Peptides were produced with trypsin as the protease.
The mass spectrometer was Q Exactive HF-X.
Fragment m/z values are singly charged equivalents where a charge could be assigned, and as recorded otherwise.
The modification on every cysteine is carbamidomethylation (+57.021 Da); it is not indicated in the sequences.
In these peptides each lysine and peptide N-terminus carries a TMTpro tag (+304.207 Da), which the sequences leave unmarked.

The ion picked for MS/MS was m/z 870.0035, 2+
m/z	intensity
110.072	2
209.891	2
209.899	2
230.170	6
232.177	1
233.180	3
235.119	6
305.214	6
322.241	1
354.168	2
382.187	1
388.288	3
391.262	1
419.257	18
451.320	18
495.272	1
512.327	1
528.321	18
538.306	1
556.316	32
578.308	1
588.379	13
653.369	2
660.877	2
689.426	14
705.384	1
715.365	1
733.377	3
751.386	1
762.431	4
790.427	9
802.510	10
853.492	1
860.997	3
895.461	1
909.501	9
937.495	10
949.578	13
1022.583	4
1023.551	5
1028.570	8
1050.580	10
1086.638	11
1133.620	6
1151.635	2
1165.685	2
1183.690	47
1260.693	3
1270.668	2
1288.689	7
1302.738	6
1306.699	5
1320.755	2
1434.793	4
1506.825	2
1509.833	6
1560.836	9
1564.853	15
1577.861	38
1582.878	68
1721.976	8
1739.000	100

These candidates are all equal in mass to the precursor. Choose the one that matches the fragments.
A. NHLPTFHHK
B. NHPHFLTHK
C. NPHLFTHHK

B, NHPHFLTHK.

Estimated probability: 99%
Explained peaks: 110.072 (immonium H), 235.119 (internal HP), 305.214 (cleaved tag), 382.187 (internal PHF), 391.262 (a1), 419.257 (b1), 451.320 (y1), 495.272 (internal PHFL), 528.321 (a2), 538.306 (b2-H2O), 556.316 (b2), 588.379 (y2), 653.369 (b3), 660.877 (y8++), 689.426 (y3), 733.377 (internal PHFLTH), 762.431 (a4), 790.427 (b4), 802.510 (y4), 860.997 (prec-H2O++), 909.501 (a5), 937.495 (b5), 949.578 (y5), 1022.583 (a6), 1050.580 (b6), 1086.638 (y6), 1133.620 (b7-H2O), 1151.635 (b7), 1165.685 (y7-H2O), 1183.690 (y7), 1260.693 (a8), 1270.668 (b8-H2O), 1288.689 (b8), 1302.738 (y8-H2O), 1320.755 (y8), 1739.000 (prec)